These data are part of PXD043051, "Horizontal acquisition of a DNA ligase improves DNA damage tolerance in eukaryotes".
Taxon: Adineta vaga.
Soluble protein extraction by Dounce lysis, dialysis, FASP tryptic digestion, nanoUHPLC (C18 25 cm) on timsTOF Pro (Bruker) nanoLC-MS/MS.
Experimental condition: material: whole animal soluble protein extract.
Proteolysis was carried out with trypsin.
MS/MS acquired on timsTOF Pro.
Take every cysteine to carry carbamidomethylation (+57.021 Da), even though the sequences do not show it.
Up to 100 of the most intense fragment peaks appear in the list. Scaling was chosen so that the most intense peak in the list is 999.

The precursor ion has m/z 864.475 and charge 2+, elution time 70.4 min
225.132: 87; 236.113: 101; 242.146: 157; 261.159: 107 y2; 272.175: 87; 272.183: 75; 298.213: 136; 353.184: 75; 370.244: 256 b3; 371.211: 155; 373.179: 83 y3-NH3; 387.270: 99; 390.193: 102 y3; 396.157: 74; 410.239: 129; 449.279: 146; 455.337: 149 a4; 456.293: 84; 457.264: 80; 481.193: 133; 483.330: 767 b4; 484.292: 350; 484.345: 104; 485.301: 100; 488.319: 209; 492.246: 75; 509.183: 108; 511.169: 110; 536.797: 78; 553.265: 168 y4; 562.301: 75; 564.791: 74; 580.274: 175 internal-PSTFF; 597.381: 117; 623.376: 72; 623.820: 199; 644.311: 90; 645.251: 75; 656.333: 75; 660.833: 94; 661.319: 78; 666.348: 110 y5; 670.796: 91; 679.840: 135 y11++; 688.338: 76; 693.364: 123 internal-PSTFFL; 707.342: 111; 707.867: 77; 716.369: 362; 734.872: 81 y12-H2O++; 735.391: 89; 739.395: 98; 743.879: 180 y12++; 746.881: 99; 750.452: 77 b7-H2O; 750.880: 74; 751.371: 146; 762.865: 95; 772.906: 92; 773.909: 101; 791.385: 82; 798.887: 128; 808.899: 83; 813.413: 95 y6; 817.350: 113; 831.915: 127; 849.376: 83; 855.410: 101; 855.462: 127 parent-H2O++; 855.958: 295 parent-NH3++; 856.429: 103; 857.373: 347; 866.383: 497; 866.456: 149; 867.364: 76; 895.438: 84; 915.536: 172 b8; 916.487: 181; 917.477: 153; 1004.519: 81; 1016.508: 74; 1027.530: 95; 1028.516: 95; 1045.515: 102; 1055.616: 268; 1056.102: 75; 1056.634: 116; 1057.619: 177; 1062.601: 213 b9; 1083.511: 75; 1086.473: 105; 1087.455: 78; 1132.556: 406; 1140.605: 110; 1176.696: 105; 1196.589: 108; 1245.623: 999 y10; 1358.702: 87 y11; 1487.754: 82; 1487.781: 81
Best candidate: KLQLPSTFFLYENK (secure, 99%)
Modifications: none | Molecular formula: C83H126N18O22 | Theoretical neutral mass: 1726.9294 Da | Matched intensity: 32% | Cleavages seen: 8 of 13 | Precursor neutral mass: 1726.935 Da | Residues whose order the peaks leave open: K1-L2, P5-F8, N13-K14
Likely interfering peptide: IALWLSEGQNETVIR/2 at m/z 864.97, with 298.213 [b3] | 387.270 [y3] | 484.292 [b4] | 488.319 [y4] | 597.381 [b5] | 916.487 [y8] | 1132.556 [y10]